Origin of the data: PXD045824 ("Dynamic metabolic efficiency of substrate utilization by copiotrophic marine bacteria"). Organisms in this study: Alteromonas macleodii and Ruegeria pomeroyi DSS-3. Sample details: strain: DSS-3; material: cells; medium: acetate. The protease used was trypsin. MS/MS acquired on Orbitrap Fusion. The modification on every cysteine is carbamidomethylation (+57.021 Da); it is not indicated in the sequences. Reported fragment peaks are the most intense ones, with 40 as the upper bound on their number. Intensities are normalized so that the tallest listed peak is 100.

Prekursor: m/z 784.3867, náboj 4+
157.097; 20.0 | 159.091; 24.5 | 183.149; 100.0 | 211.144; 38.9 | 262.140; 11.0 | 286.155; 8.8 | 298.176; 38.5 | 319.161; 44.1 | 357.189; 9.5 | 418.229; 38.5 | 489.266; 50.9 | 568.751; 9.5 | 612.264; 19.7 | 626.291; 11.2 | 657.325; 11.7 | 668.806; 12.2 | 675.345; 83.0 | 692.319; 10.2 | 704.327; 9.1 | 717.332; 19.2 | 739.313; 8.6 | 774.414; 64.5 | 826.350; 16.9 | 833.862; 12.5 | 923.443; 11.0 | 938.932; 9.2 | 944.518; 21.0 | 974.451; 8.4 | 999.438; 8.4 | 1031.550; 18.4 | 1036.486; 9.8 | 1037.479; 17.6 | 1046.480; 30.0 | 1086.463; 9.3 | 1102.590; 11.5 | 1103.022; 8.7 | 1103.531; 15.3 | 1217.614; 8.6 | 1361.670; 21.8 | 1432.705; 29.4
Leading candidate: GVPISPFDGHGQPYHIAGSDASGIVWAVGDK
Probability correct: 90%
Cleavages seen: 13 of 30 | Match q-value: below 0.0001 | Protein's organism: Ruegeria pomeroyi | Neutral mass: 3133.518 Da | Residues whose order the peaks leave open: G1-V2, P3-I16, G18-S19, G23-I24, D30-K31
Interpreted peaks:
b2: 157.097
Imm-W: 159.091
internal-PI-CO: 183.149
internal-PI: 211.144
y2: 262.140
internal-VW: 286.155
internal-PIS: 298.176
y3: 319.161
internal-VWA: 357.189
y4: 418.229
y5: 489.266
internal-PISPFD: 657.325
y6: 675.345
y7: 774.414
y9: 944.518
y10: 1031.550
y11: 1102.590
y12: 1217.614
y14: 1361.670
y15: 1432.705